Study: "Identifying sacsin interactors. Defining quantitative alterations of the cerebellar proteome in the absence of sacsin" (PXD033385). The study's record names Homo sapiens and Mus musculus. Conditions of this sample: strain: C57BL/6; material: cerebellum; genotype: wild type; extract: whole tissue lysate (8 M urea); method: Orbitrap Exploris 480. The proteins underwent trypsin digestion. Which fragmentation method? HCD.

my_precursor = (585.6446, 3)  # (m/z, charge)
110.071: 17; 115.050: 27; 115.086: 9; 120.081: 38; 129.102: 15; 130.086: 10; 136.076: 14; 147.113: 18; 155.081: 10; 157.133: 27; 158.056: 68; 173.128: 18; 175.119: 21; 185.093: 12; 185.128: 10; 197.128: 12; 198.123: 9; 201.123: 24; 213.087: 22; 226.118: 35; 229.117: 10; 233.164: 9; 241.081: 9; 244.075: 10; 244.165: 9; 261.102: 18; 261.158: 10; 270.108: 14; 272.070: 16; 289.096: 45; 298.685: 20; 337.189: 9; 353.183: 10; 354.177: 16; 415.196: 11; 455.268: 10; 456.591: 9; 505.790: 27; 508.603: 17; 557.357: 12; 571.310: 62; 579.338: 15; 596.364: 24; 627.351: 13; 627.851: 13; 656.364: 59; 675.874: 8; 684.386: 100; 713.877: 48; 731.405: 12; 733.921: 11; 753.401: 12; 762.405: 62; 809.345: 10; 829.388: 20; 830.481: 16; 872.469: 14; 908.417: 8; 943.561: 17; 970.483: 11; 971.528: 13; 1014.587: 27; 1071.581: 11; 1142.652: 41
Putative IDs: {"(+43.01)-NMVPQQALVIREGEK": "80%"}
Annotation: 147.113: y1; 731.405: y6; 943.561: y8; 1014.587: y9; 1142.652: y10; 684.386: y12 2+; 456.591: y12 3+; 733.921: y13 2+; 158.056: b1; 289.096: b2; 129.102: y1-H2O; 130.086: y1-NH3; 627.351: y11-NH3 2+; 675.874: y12-NH3 2+; 272.070: b2-NH3; 261.102: a2; 354.177: internal PQQ; 627.851: y11-NH3 2+ isotope